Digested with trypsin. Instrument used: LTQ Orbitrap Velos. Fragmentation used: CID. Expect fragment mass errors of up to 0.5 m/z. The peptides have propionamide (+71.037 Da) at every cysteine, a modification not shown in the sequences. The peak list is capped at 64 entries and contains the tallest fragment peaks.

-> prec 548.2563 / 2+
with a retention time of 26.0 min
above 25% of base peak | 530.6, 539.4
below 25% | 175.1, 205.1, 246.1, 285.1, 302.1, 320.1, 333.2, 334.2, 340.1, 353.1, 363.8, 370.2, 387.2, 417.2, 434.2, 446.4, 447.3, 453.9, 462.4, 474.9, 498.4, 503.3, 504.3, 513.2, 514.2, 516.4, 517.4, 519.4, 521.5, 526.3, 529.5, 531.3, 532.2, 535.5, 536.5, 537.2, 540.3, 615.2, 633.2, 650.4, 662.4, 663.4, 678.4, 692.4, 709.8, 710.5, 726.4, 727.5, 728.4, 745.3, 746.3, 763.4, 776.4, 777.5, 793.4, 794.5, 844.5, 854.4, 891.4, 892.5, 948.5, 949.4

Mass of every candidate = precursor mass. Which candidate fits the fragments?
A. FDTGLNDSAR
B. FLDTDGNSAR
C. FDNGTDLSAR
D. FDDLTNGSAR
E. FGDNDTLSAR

E

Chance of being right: 99%
Fragment matches: 175.1 -> y(1), 205.1 -> b(2), 246.1 -> y(2), 302.1 -> b(3)-H2O, 320.1 -> b(3), 333.2 -> y(3), 417.2 -> b(4)-NH3, 434.2 -> b(4), 446.4 -> y(4) or y(8)++, 531.3 -> b(5)-H2O, 539.4 -> p-H2O++, 633.2 -> b(6)-NH3, 650.4 -> b(6), 662.4 -> y(6), 663.4 -> y(6) M+1, 745.3 -> b(7)-H2O, 746.3 -> b(7)-NH3, 763.4 -> b(7), 776.4 -> y(7), 777.5 -> y(7) M+1, 891.4 -> y(8), 892.5 -> y(8) M+1, 948.5 -> y(9), 949.4 -> y(9) M+1